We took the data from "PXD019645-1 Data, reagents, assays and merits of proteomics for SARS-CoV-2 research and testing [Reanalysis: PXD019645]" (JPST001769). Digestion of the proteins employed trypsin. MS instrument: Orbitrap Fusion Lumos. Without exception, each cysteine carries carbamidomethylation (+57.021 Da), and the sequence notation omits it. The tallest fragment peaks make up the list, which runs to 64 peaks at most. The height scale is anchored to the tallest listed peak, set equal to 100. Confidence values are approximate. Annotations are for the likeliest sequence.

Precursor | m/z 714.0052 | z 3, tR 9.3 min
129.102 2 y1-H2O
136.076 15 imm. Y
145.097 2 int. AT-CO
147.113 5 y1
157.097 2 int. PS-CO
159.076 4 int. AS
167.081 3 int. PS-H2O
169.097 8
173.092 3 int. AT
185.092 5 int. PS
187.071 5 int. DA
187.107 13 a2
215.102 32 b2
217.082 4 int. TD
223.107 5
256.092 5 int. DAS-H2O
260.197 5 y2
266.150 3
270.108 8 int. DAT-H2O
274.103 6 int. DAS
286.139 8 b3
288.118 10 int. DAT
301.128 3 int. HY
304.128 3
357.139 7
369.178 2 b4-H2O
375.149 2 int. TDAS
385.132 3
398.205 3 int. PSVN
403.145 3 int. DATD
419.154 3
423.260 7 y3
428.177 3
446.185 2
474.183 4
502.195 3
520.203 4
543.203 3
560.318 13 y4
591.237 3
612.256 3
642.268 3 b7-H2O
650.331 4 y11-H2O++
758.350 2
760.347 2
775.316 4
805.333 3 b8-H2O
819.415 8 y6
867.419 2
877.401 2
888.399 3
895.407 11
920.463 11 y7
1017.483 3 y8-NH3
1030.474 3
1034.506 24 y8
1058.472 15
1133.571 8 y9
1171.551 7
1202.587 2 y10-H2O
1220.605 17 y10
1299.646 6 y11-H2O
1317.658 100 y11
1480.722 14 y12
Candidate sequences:
1. VDATDASYPSVNTCVHYLK | near certain, 99%
Mods: only the fixed ones
Molecular formula: C93H142N24O32S
Mass error: -0.2 ppm
Share of listed intensity explained: 78%
Precursor neutral mass: 2138.994 Da
Residues the ladder does not order: V1-D2, T4-S7, C14-V15